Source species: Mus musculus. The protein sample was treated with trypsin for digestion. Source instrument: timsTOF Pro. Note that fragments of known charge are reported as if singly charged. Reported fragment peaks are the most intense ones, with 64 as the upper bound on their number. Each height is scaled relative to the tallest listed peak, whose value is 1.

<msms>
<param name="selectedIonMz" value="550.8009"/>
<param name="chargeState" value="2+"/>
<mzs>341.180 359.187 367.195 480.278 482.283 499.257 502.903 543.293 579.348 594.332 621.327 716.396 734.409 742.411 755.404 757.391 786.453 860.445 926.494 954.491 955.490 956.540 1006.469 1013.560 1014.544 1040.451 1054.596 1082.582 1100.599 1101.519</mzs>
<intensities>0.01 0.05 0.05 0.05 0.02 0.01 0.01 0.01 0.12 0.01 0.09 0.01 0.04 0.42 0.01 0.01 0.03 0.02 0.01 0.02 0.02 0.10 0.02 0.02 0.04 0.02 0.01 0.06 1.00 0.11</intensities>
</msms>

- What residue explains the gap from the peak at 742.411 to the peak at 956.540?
  The spacing of 214.129 matches lysine (K) with hydroxyisobutyrylation, whose residue mass is 214.132.

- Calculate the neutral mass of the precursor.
  1099.587 Da, calculated as (m/z − 1.00728) × 2.

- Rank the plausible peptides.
  SGK[hydroxyisobutyryl]YVLGYK, 90%

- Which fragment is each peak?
    341.180 b3-H2O
  359.187 b3
  367.195 y3
  480.278 y4
  579.348 y5
  621.327 b5
  716.396 b6-H2O
  734.409 b6
  742.411 y6
  926.494 a8
  954.491 b8
  956.540 y7
  1013.560 y8
  1100.599 precursor

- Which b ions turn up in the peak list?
  b3, b5, b6 and b8.